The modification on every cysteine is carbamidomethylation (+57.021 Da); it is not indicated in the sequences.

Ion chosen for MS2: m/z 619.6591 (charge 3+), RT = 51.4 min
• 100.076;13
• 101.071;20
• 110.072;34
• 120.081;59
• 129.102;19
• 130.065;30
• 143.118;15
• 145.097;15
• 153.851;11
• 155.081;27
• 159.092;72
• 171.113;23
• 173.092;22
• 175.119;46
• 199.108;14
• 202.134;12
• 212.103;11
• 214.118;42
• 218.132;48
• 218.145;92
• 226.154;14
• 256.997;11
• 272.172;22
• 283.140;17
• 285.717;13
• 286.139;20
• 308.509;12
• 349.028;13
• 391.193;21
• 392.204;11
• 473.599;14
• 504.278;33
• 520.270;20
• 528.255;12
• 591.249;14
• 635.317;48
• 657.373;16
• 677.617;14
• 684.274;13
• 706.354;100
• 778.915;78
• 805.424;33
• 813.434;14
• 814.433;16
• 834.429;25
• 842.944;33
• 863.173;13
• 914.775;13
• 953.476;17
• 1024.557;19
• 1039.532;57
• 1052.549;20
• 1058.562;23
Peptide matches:
- ATQGADRVPGVVAMITDR: almost certain
PTMs: none; Error: -1.1 ppm; Intensity explained: 46%; Cleavages seen: 11 of 17; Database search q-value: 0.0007; Neutral mass: 1855.955 Da; Residues the ladder does not order: A1-T2, G4-D6, R7-V8, P9-G10, T16-D17
Assigned peaks:
  101.07 Imm-Q
  143.12 VA-CO internal
  145.10 a2
  155.08 b2-H2O
  171.11 VA internal
  173.09 b2
  175.12 y1
  283.14 b3-H2O
  391.19 y3
  504.28 y4
  635.32 y5
  657.37 y12++
  706.35 y6
  778.92 y15++
  805.42 y7
  834.43 y16-NH3++
  842.94 y16++
  953.48 b10
  1024.56 a11
  1052.55 b11
  1058.56 y10

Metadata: Cleavage enzyme: trypsin. Spectra were acquired by HCD fragmentation; the instrument was Q Exactive.